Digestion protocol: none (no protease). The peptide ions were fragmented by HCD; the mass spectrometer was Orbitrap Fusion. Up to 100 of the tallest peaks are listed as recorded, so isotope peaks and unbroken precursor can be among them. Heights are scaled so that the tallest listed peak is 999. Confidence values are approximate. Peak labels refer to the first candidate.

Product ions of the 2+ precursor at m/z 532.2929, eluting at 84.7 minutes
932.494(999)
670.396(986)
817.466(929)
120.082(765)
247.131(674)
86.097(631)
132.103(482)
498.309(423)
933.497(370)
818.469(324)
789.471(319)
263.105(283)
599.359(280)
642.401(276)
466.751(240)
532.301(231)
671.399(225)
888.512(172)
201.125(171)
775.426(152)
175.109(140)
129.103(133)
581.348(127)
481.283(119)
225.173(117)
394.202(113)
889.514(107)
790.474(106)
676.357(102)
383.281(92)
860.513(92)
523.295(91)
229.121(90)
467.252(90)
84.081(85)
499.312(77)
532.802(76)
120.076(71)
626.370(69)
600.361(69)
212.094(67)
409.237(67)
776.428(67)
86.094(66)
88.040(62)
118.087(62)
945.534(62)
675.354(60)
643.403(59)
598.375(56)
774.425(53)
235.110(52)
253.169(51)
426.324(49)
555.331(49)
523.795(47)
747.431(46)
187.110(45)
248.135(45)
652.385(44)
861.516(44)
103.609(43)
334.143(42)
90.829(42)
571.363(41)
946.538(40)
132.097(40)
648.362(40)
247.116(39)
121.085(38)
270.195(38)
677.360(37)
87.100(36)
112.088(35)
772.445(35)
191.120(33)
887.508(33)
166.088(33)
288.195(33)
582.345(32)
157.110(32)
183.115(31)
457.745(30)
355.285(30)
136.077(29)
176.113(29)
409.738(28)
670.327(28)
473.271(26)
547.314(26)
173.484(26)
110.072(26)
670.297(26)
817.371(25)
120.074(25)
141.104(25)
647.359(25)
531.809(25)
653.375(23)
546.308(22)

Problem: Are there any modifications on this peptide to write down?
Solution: Nope.

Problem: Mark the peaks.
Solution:
immonium L/I 86.097
immonium L/I isotope 87.100
immonium D 88.040
immonium R-NH3 112.088
immonium F 120.082
immonium F isotope 121.085
y1 132.103
y2-H2O 229.121
internal FD-CO 235.110
y2 247.131
y2 isotope 248.135
b2-NH3 253.169
internal FD 263.105
b2 270.195
internal AFD 334.143
a3 355.285
b3 383.281
y3 394.202
b7 2+ 409.237
b7 2+ isotope 409.738
b8-H2O 2+ 457.745
b8 2+ 466.751
b8 2+ isotope 467.252
b4-NH3 481.283
b4 498.309
b4 isotope 499.312
parent-H2O 2+ 523.295
parent-H2O 2+ isotope 523.795
parent 2+ 532.301
parent 2+ isotope 532.802
a5 571.363
b5-H2O 581.348
b5 599.359
b5 isotope 600.361
a6 642.401
a6 isotope 643.403
b6-H2O 652.385
b6-NH3 653.375
b6 670.396
b6 isotope 671.399
a7 789.471
a7 isotope 790.474
b7 817.466
b7 isotope 818.469
b8 932.494
b8 isotope 933.497

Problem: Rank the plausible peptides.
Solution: RLLDTAFDL
Confidence: 0.99
Looks chimeric with: RLFEEVLGV, 2+, precursor 531.30. Ions: y1 118.087, y2 175.109, y3 288.195, b4 546.308, b5 675.354, b6 774.425, b7 887.508